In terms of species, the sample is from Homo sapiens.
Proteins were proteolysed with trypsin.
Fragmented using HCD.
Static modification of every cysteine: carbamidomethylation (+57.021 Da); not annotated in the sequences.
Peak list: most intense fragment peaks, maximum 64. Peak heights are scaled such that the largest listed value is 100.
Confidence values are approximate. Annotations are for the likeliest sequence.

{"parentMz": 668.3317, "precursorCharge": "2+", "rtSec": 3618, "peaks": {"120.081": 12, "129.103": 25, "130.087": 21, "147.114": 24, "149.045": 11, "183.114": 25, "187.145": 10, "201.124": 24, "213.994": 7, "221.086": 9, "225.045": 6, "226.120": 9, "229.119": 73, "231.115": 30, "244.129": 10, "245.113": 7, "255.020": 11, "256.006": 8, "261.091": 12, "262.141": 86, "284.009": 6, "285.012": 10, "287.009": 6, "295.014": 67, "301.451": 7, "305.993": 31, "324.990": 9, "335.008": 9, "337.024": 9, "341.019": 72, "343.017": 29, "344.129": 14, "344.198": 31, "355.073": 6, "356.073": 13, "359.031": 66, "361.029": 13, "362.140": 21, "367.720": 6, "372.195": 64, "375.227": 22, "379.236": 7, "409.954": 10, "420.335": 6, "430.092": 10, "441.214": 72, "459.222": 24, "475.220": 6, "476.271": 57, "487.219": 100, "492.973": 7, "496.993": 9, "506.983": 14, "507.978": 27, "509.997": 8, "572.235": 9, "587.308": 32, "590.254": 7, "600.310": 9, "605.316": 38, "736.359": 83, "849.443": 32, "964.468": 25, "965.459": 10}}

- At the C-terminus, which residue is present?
  Lysine, i.e. K.

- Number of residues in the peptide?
  Number of residues: 11.

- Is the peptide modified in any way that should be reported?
  Modified: yes (cyclisation to pyroglutamate on the N-terminus).

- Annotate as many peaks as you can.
  y1 147.114, y2 262.141, y3 375.227, y4 476.271, y5 605.316, y6 736.359, y7 849.443, y8 964.468, b3 372.195, b4 487.219, b5 600.310, y1-H2O 129.103, y1-NH3 130.087, y2-H2O 244.129, y2-NH3 245.113, y5-H2O 587.308, a2 231.115, a3 344.198, int. LD-CO 201.124, int. LD 229.119, int. ME 261.091, int. MET-H2O 344.129, int. MET 362.140, Imm-F 120.081

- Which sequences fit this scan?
  [-17.0265]-QFLDLMETIDK
Confidence in the match: 0.99

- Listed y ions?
  y1, y2, y3, y4, y5, y6, y7 and y8.

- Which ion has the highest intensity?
  m/z 487.219 is due to b4, that is, the first 4 residues (QFLD), charge 1+.

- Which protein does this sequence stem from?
  Leucine-rich repeat-containing protein 45 (LRRC45, Q96CN5), residues 258 to 268.

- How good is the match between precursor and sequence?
  theoretical_mz=668.3287; error=+4.5 ppm.